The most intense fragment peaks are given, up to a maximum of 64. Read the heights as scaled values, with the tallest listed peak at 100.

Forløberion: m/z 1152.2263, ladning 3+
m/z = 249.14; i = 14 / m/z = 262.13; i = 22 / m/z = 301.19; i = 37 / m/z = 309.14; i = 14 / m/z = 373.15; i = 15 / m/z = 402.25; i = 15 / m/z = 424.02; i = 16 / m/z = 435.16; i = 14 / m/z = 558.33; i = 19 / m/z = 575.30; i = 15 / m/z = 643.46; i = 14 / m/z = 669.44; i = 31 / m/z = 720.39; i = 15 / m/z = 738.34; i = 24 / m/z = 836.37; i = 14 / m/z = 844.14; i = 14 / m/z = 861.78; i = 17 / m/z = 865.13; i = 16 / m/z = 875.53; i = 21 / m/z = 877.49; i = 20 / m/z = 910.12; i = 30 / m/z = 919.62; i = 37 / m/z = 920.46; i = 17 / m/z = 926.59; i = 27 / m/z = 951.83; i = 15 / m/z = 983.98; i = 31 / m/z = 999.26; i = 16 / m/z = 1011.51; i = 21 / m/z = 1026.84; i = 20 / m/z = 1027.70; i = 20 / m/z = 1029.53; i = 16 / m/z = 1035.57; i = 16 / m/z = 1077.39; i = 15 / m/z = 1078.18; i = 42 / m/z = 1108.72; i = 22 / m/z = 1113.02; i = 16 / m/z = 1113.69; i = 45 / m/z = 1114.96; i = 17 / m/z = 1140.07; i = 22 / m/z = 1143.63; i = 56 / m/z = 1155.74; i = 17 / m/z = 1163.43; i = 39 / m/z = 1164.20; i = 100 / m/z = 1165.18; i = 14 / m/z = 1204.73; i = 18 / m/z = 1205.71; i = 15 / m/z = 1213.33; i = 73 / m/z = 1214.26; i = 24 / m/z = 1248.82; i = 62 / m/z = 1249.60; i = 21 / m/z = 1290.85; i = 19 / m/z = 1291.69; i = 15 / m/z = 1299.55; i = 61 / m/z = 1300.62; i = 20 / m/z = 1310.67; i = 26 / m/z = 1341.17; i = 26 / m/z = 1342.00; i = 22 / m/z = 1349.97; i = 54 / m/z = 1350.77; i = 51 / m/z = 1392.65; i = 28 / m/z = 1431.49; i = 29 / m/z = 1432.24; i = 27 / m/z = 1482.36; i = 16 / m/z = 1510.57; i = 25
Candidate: VIC[+57.0215]QGITGSQGSFHTQ[+0.9840]QAIEYGTKM[+15.9949]VGGVTPGK picked at isotope +1
Estimated confidence: 20%
Lower-ranked matches: VIC[+57.0215]QGITGSQGSFHTQQ[+0.9840]AIEYGTKM[+15.9949]VGGVTPGK picked at isotope +1 - 20%; VIC[+57.0215]Q[+0.9840]GITGSQGSFHTQQAIEYGTKM[+15.9949]VGGVTPGK picked at isotope +1 - 15%; VIC[+57.0215]QGITGSQ[+0.9840]GSFHTQQAIEYGTKM[+15.9949]VGGVTPGK picked at isotope +1 - 10%; other - 35%
Matched peaks for the first candidate: y3 (301.19); b3 (373.15); y4 (402.25); y6 or b5 (558.33); y14++ (720.39); b18++ (951.83); y13 (1310.67); y27++ (1392.65)

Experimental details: Digest: trypsin. These are HCD spectra acquired on Orbitrap Fusion. Low-resolution MS/MS; allow 0.5 m/z on fragment masses.